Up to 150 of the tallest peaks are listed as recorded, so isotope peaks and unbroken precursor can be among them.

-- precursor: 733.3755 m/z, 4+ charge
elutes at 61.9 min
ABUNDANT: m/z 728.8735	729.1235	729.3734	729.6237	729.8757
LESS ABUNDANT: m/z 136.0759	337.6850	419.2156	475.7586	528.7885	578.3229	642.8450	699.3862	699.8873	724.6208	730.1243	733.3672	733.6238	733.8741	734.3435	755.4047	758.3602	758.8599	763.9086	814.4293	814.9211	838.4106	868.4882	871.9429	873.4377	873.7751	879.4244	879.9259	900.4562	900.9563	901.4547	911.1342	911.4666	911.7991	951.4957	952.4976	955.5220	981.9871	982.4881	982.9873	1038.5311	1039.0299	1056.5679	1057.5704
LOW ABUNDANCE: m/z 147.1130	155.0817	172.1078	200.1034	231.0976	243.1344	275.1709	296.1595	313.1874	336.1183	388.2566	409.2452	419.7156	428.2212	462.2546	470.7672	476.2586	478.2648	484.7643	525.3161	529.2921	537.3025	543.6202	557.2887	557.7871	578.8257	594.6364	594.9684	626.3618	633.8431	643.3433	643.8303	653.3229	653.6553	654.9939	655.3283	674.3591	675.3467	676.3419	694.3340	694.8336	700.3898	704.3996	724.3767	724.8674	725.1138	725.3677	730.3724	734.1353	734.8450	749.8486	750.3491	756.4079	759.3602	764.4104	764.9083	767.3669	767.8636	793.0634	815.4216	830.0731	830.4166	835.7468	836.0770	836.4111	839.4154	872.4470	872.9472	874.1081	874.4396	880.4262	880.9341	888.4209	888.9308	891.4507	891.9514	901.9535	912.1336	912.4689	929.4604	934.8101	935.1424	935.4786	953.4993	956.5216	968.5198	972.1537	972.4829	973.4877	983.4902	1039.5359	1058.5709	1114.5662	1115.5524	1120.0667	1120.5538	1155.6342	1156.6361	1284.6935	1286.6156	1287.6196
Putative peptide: QALLEHYLYGDTELEVTSLETHLQK (99%)
Mass error: +0.7 ppm
Source protein: Receptor-type tyrosine-protein phosphatase alpha (PTPRA, P18433)
Organism: Homo sapiens
Measured neutral mass: 2929.473 Da
Explained peaks: 136.0759 [imm(Y)], 147.1130 [y1], 172.1078 [a2], 200.1034 [b2], 231.0976 [TE internal], 243.1344 [LE internal], 275.1709 [y2], 296.1595 [b3-NH3], 313.1874 [b3], 336.1183 [YGD internal], 337.6850 [b6-H2O^2], 388.2566 [y3], 409.2452 [b4-NH3], 419.2156 [b7-H2O^2], 419.7156 [b7-H2O^2 13C], 428.2212 [b7^2], 475.7586 [b8-H2O^2], 476.2586 [b8-H2O^2 13C], 478.2648 [y8^2], 484.7643 [b8^2], 525.3161 [y4], 528.7885 [y9^2], 529.2921 [y9^2 13C], 537.3025 [b5-H2O], 557.2887 [b9-H2O^2], 557.7871 [b9-H2O^2 13C], 578.3229 [y10^2], 578.8257 [y10^2 13C], 626.3618 [y5], 633.8431 [y11-H2O^2], 642.8450 [y11^2], 643.3433 [y11^2 13C], 654.9939 [y17^3], 655.3283 [y22^4], 674.3591 [b6-H2O], 675.3467 [b6-NH3], 694.3340 [b12-NH3^2], 694.8336 [b12-NH3^2 13C], 699.3862 [y12^2], 699.8873 [y12^2 13C], 700.3898 [y12^2 13C2], 728.8735 [precursor-H2O^4], 729.1235 [precursor-NH3^4], 729.3734 [precursor-NH3^4 13C], 729.6237 [precursor-NH3^4 13C2], 729.8757 [precursor-NH3^4 13C3], 755.4047 [y6], 756.4079 [y6 13C], 758.3602 [b13-H2O^2], 758.8599 [b13-H2O^2 13C], 759.3602 [b13-H2O^2 13C2], 763.9086 [y13^2], 764.4104 [y13^2 13C], 764.9083 [y13^2 13C2], 767.3669 [b13^2], 767.8636 [b13^2 13C], 814.4293 [y14^2], 835.7468 [y21^3], 836.0770 [y21^3 13C], 836.4111 [y21^3 13C2], 838.4106 [b7-NH3], 839.4154 [b7-NH3 13C], 868.4882 [y7], 871.9429 [y15^2], 872.4470 [y15^2 13C], 872.9472 [y15^2 13C2], 873.4377 [y22^3], 873.7751 [y22^3 13C], 874.1081 [y22^3 13C2], 874.4396 [y22^3 13C3], 879.4244 [b15-H2O^2], 879.9259 [b15-H2O^2 13C], 880.4262 [b15-H2O^2 13C2], 880.9341 [b15-H2O^2 13C3], 888.4209 [b15^2], 891.4507 [y16-H2O^2], 891.9514 [y16-H2O^2 13C], 900.4562 [y16^2], 900.9563 [y16^2 13C], 901.4547 [y16^2 13C2], 901.9535 [y16^2 13C3], 911.1342 [y23^3], 911.4666 [y23^3 13C], 911.7991 [y23^3 13C2], 912.1336 [y23^3 13C3], 934.8101 [y24^3], 935.1424 [y24^3 13C], 935.4786 [y24^3 13C2], 951.4957 [b8-NH3], 952.4976 [b8-NH3 13C], 953.4993 [b8-NH3 13C2], 955.5220 [y8], 956.5216 [y8 13C], 968.5198 [b8], 981.9871 [y17^2], 982.4881 [y17^2 13C], 982.9873 [y17^2 13C2], 983.4902 [y17^2 13C3], 1038.5311 [y18^2], 1039.0299 [y18^2 13C], 1039.5359 [y18^2 13C2], 1056.5679 [y9], 1057.5704 [y9 13C], 1058.5709 [y9 13C2], 1114.5662 [b9-NH3], 1120.0667 [y19^2], 1155.6342 [y10], 1156.6361 [y10 13C], 1284.6935 [y11], 1286.6156 [b11-NH3], 1287.6196 [b11-NH3 13C]

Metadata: This sample is of Homo sapiens origin. Ion dissociation was performed by HCD.